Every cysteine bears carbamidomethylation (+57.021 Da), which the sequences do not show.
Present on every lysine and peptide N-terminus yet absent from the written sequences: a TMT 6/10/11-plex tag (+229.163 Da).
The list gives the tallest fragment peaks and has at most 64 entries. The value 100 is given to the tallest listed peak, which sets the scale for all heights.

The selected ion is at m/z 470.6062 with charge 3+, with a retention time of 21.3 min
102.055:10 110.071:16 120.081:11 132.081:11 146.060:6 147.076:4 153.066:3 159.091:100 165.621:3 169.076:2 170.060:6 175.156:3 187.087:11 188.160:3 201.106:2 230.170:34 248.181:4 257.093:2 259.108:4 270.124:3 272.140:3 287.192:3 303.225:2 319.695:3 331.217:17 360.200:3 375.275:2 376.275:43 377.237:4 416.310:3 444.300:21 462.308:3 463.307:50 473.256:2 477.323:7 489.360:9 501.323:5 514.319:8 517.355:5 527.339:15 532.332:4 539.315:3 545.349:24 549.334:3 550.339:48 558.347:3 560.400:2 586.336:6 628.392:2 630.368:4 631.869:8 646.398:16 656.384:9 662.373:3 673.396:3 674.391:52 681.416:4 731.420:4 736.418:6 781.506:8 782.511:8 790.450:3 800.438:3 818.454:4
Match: TLTEWSSK
Chance of being right: 99%
Mods: only the fixed ones
Intensity explained: 68%
Bond coverage: 7 of 7
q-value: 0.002
Measured neutral mass: 1408.797 Da
Order not fixed by the main ion series: none
Fragment matches:
ion	m/z
y1	376.275
y2	463.307
y3	550.339
y4	736.418
b1	331.217
b2	444.300
b3	545.349
b4	674.391
y3-H2O	532.332
y4-NH3^2	360.200
b3-H2O	527.339
b4-H2O	656.384
a1	303.225
a2	416.310
a3	517.355
a4	646.398
immonium E	102.055
immonium W	159.091
whole tag	230.170

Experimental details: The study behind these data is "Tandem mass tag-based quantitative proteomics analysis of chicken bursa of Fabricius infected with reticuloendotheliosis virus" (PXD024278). Sample origin: Gallus gallus. Sample details: strain: specific-pathogen-free chicken; material: bursa of Fabricius; fraction: 5. Proteins were digested with trypsin. MS2 spectra: HCD, acquired on Q Exactive Plus.